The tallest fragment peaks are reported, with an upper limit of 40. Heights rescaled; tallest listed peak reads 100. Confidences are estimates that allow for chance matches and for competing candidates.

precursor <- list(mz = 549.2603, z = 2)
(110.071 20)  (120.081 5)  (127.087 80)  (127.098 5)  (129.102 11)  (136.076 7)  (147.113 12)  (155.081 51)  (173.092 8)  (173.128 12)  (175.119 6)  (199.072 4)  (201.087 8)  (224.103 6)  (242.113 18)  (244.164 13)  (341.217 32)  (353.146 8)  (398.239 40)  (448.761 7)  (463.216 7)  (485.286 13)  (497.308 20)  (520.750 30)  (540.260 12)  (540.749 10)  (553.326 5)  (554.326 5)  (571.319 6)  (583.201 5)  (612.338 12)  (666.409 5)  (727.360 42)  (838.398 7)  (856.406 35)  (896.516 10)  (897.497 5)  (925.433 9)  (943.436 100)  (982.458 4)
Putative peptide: GPSEDDVGPPK
Chance of being right: 99%
Molecular formula: C46H72N12O19
Calculated monoisotopic mass: 1096.5037 Da
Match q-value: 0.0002
Precursor neutral mass: 1096.506 Da
Residues whose order the peaks leave open: none
Peak labels:
m/z 147.113: y1
m/z 244.164: y2
m/z 341.217: y3
m/z 398.239: y4
m/z 497.308: y5
m/z 612.338: y6
m/z 727.360: y7
m/z 856.406: y8
m/z 943.436: y9
m/z 520.750: y10^2+
m/z 155.081: b2
m/z 242.113: b3
m/z 129.102: y1-18
m/z 838.398: y8-18
m/z 925.433: y9-18
m/z 463.216: y9-18^2+
m/z 224.103: b3-18
m/z 353.146: b4-18
m/z 583.201: b6-18
m/z 127.087: a2
m/z 540.260: parent-18^2+
m/z 540.749: parent-17^2+

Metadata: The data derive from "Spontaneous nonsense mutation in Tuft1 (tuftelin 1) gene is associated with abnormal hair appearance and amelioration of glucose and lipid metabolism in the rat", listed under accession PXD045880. The sample was sourced from Rattus norvegicus. Sample conditions: strain: BXH6 recombinant inbred; material: liver; genotype: wild type. Enzymatic digestion was performed using trypsin. Which instrument and fragmentation? Orbitrap Exploris 480 and HCD.